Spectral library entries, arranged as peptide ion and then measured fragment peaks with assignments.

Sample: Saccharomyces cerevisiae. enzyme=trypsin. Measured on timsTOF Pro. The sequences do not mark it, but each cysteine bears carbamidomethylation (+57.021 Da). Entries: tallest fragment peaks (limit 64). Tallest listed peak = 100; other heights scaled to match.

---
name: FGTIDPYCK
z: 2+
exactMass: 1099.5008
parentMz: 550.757
mz: [205.087, 205.095, 226.153, 226.161, 256.168, 260.135, 261.114, 263.100, 278.146, 284.135, 288.136, 289.134, 290.116, 306.142, 307.079, 312.153, 324.098, 330.163, 369.172, 373.223, 387.189, 391.233, 401.220, 403.160, 421.151, 421.171, 427.222, 439.167, 439.235, 439.706, 445.167, 470.208, 484.232, 488.247, 493.250, 506.256, 508.182, 516.241, 520.226, 534.248, 535.257, 536.173, 545.177, 562.284, 567.229, 567.256, 649.254, 664.271, 666.252, 682.249, 682.283, 710.346, 777.357, 777.419, 795.364, 807.344, 824.386, 877.400, 896.413, 898.397, 935.429, 953.433, 1082.494, 1100.514]
relInt: [2, 2, 2, 1, 2, 3, 1, 2, 3, 2, 6, 5, 5, 19, 2, 4, 2, 1, 3, 12, 3, 3, 3, 1, 7, 2, 1, 3, 1, 6, 1, 10, 1, 2, 2, 1, 2, 5, 1, 3, 3, 3, 1, 1, 1, 100, 1, 4, 2, 4, 57, 1, 1, 1, 27, 3, 1, 4, 17, 1, 14, 20, 18, 8]
annotation: [null, "b2", null, null, null, null, null, null, "a3", "y4 2+", "b3-H2O", null, "y2-NH3", "b3", null, "int TID-H2O", "int YC", "int TID", null, null, null, null, "b4-H2O", null, "int PYC", null, null, null, null, "y7-H2O 2+", null, "y3", null, null, null, "a5", null, "b5-H2O", null, "b5", null, "int DPYC", null, null, null, "y4", null, "y5-H2O", null, null, "y5", null, "y6-H2O", null, "y6", null, null, null, "y7", null, "y8-H2O", "y8", null, null]
P(correct): 0.99

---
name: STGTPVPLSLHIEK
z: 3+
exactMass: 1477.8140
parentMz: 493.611
mz: [210.123, 211.144, 238.120, 239.119, 256.128, 258.144, 295.138, 298.173, 311.136, 327.200, 329.147, 330.137, 339.181, 343.166, 347.153, 355.191, 355.200, 362.179, 364.160, 382.170, 389.244, 390.181, 390.240, 393.254, 395.730, 398.205, 410.235, 411.261, 411.717, 412.246, 426.198, 428.267, 444.206, 444.585, 451.267, 469.770, 481.237, 487.604, 489.231, 507.251, 515.277, 518.810, 520.317, 520.330, 525.269, 526.298, 548.314, 550.310, 552.312, 566.837, 580.310, 639.384, 646.367, 654.378, 661.399, 684.837, 700.381, 726.411, 764.425, 790.449, 839.495, 918.535, 918.542, 936.550]
relInt: [2, 2, 4, 5, 3, 4, 2, 2, 4, 2, 7, 2, 3, 3, 13, 2, 2, 2, 2, 4, 4, 4, 2, 2, 2, 2, 2, 2, 2, 2, 6, 2, 3, 1, 6, 2, 2, 2, 2, 5, 2, 2, 5, 2, 3, 15, 17, 2, 2, 7, 3, 6, 4, 3, 13, 2, 2, 34, 2, 7, 10, 2, 5, 100]
annotation: [null, "int PL", "int GTP-H2O", null, "int GTP", "y2-H2O", null, "int TPV", null, null, "b4-H2O", null, null, null, "b4", null, "y6-NH3 2+", null, null, null, "y3", null, null, null, null, null, null, "int PLSL", null, null, "b5-H2O", null, "b5", null, "int LSLH", null, null, "prec-H2O 3+", null, null, null, null, null, null, "b6-H2O", "y4", "int PLSLH", null, null, "y10 2+", null, "y5", null, null, "int PLSLHI", null, null, "y6", null, null, "y7", null, "y8-H2O", "y8"]
P(correct): 0.99

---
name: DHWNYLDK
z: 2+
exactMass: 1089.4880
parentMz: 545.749
mz: [199.141, 216.134, 225.097, 253.091, 253.131, 262.138, 263.073, 301.126, 301.134, 317.143, 319.163, 341.182, 358.637, 362.690, 363.182, 379.179, 392.186, 421.168, 438.191, 439.173, 439.251, 464.190, 468.743, 469.267, 487.328, 513.290, 514.278, 514.298, 520.270, 522.686, 524.224, 537.765, 538.283, 553.206, 560.314, 585.258, 637.295, 646.320, 652.328, 671.250, 675.813, 686.343, 688.282, 688.321, 690.316, 706.838, 716.283, 722.337, 730.409, 752.321, 784.347, 792.401, 829.359, 831.460, 838.409, 858.389, 862.446, 865.398, 944.386, 945.387, 975.468, 1055.452, 1072.479, 1090.496]
relInt: [3, 2, 4, 13, 2, 3, 1, 4, 2, 2, 2, 2, 2, 2, 2, 2, 3, 2, 2, 7, 2, 6, 2, 2, 2, 2, 2, 3, 2, 1, 2, 2, 6, 4, 2, 2, 1, 2, 11, 2, 2, 15, 3, 2, 2, 3, 11, 2, 6, 9, 2, 2, 8, 7, 21, 4, 2, 7, 3, 4, 14, 7, 17, 100]
annotation: [null, null, "a2", "b2", null, "y2", null, null, null, null, null, null, "b5 2+", null, null, null, null, "b3-H2O", null, "b3", null, "b7-NH3 2+", null, null, null, null, null, null, "y4-H2O", null, null, null, "y4", "b4", null, null, null, null, "y5", null, null, null, "a5", null, null, null, "b5", null, null, null, null, null, "b6", null, "y6", null, null, null, "b7", null, "y7", null, null, "prec"]
P(correct): 0.99

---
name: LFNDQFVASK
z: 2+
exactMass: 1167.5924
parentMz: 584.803
mz: [221.103, 233.166, 262.163, 288.208, 305.182, 316.188, 329.183, 373.150, 377.138, 404.251, 424.722, 439.216, 458.692, 464.719, 471.248, 484.225, 500.180, 505.205, 511.212, 519.757, 519.793, 520.251, 528.268, 528.758, 529.257, 529.737, 540.234, 551.315, 561.273, 567.331, 575.803, 576.234, 576.280, 581.281, 595.349, 602.236, 604.268, 630.310, 635.232, 657.293, 662.349, 679.374, 684.367, 705.849, 723.347, 730.360, 734.300, 738.381, 763.345, 763.948, 765.352, 794.381, 794.401, 797.336, 804.353, 817.396, 819.378, 831.456, 890.436, 891.419, 908.446, 933.399, 985.519, 1055.513]
relInt: [4, 21, 4, 3, 6, 5, 3, 3, 7, 20, 4, 12, 5, 3, 4, 4, 3, 12, 4, 4, 4, 9, 6, 7, 12, 5, 4, 14, 9, 4, 3, 5, 8, 4, 3, 4, 7, 7, 4, 16, 9, 10, 4, 4, 5, 6, 6, 11, 4, 3, 4, 4, 23, 4, 6, 4, 5, 4, 4, 5, 100, 4, 6, 17]
annotation: [null, "a2", null, null, "y3", null, null, null, null, "y4", null, null, null, null, null, null, null, "int FNDQ", null, "y9-NH3 2+", null, null, "y9 2+", null, null, null, null, "y5", null, null, "prec-H2O 2+", null, "prec-NH3 2+", null, null, null, null, null, null, null, "y6-NH3", "y6", null, null, null, null, null, null, null, null, "b6", null, "y7", null, null, null, null, null, "y8-H2O", "y8-NH3", "y8", null, null, "y9"]
P(correct): 0.99

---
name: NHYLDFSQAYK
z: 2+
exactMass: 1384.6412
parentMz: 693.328
mz: [212.104, 224.113, 235.082, 252.108, 288.205, 310.176, 381.208, 398.149, 415.171, 460.182, 528.258, 579.290, 596.303, 601.272, 636.305, 641.295, 643.288, 644.283, 684.318, 743.368, 790.352, 840.386, 858.400, 971.479, 987.428, 1076.465, 1134.553, 1309.580, 1350.597, 1367.623, 1384.746, 1385.642]
relInt: [1, 1, 4, 12, 1, 2, 1, 1, 7, 1, 1, 1, 3, 1, 7, 2, 1, 4, 10, 5, 2, 1, 4, 5, 1, 2, 7, 2, 10, 24, 2, 100]
annotation: [null, "a2", "b2-NH3", "b2", null, "y2", "y3", "b3-NH3", "b3", null, "b4", null, "y5", null, "y10 2+", null, "b5", null, "prec-H2O 2+", "y6", "b6", "y7-H2O", "y7", "y8", "b8-H2O", "b9", "y9", null, null, null, null, "prec"]
P(correct): 0.99

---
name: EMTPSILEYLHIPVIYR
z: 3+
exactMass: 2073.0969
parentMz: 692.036
mz: [233.098, 244.089, 252.153, 252.165, 286.138, 316.135, 324.199, 338.179, 340.224, 344.131, 381.209, 396.182, 411.255, 427.223, 430.200, 444.232, 449.272, 490.249, 496.539, 509.503, 510.207, 528.285, 530.352, 535.524, 540.297, 566.325, 571.275, 572.338, 573.289, 584.322, 590.372, 598.290, 605.349, 606.307, 630.354, 639.798, 647.386, 651.858, 656.339, 662.843, 675.327, 678.344, 680.369, 686.038, 686.353, 699.454, 701.367, 703.400, 708.404, 714.867, 726.449, 760.465, 764.948, 772.371, 788.453, 808.448, 808.959, 826.341, 897.527, 899.518, 907.515, 908.532, 1199.575, 1712.970]
relInt: [5, 6, 3, 2, 6, 5, 5, 7, 5, 3, 3, 4, 7, 5, 3, 5, 10, 5, 3, 6, 7, 6, 2, 5, 4, 8, 5, 5, 2, 3, 4, 3, 9, 2, 2, 5, 25, 12, 12, 6, 6, 3, 6, 6, 3, 3, 6, 3, 14, 7, 3, 5, 9, 2, 4, 4, 13, 3, 11, 3, 7, 7, 4, 100]
annotation: ["a2", null, null, null, "int TPS", null, "y5 2+", "y2", null, "b3-H2O", null, null, null, null, null, null, "y7 2+", null, null, null, null, null, null, null, null, null, null, null, null, null, null, null, null, null, "y5-NH3", null, "y5", "y10 2+", null, null, null, null, null, "prec-H2O 3+", "prec-NH3 3+", null, null, null, "y11 2+", null, null, "y6", "y12 2+", null, null, "y13 2+", null, null, "y7", null, "y15 2+", null, null, "y14"]
P(correct): 0.99